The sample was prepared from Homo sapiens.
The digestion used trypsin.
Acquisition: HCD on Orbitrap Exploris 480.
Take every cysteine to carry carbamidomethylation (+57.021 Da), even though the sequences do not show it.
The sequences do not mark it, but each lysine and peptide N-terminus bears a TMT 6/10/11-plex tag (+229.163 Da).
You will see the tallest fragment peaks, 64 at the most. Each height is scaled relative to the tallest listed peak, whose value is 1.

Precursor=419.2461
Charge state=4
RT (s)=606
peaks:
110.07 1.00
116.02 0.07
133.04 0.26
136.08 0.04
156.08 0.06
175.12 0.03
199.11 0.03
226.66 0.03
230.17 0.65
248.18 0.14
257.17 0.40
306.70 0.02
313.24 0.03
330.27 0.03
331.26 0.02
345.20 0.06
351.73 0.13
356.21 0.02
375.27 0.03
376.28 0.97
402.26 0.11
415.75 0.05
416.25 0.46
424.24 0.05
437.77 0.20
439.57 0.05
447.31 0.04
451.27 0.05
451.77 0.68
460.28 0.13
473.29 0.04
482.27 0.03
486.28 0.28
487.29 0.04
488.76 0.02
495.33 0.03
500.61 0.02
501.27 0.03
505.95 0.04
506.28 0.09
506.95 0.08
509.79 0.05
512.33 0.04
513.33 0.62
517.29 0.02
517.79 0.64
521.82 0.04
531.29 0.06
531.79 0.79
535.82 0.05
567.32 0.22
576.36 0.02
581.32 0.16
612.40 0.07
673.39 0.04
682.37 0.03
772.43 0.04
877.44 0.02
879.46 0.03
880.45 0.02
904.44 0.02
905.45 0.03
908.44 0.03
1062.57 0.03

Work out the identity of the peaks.
376.28: y(1) +K | 513.33: y(2) +H | 257.17: y(2)++ | 612.40: y(3) +V | 306.70: y(3)++ | 772.43: y(4) +C | 345.20: b(1) +D | 351.73: b(2)++ +K | 416.25: b(3)++ +E | 451.77: b(4)++ +A | 1062.57: b(5) +C | 531.79: b(5)++ | 581.32: b(6)++ +V | 495.33: y(2)-H2O | 110.07: imm. H | 133.04: imm. C(cam) | 230.17: intact tag

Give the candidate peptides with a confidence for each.
DKEACVHK (99%)

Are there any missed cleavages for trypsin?
The sequence shows 1: after K2.

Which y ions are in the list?
y1, y2, y3 and y4.

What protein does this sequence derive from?
Serotransferrin (TF, P02787), residues 611 to 618.